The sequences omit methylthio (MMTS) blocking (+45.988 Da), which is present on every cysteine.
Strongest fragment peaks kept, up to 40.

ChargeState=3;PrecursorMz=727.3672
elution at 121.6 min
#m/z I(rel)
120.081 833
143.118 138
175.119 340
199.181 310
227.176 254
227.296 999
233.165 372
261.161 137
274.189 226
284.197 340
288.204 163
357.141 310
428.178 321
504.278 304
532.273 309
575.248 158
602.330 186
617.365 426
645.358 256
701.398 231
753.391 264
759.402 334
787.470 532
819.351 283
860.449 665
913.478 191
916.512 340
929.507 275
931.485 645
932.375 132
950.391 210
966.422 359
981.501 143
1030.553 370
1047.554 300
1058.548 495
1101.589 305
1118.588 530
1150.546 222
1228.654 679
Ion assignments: 175.119 y1 +R; 274.189 y2 +V; 532.273 y4 +EE; 645.358 y5 +L; 759.402 y6 +N; 860.449 y7 +T; 931.485 y8 +A; 1030.553 y9 +V; 1101.589 y10 +A; 261.161 b2 +FL; 819.351 b7; 966.422 b8 +F; 1150.546 b10 +LA; 913.478 y8-H2O; 233.165 a2; 284.197 internal LAV; 120.081 F immonium
Possible sequences:
#1 FLGDEEQFLAVATNLEEVR: 99%
Modified residues: none
Backbone bonds with an ion: 12 of 18
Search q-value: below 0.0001
Residues whose order the peaks leave open: F1-L2, G3-Q7

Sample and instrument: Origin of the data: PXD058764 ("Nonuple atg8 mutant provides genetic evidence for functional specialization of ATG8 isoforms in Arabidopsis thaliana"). Material from Arabidopsis thaliana was analysed. Experimental condition: strain: Col-0; material: seedlings, 7-day-old; extract: streptavidin pull-down of biotinylated proteins, on-bead trypsin digest. The peptides come from proteins digested with trypsin. Instrument = Orbitrap Exploris 480; fragmentation = HCD.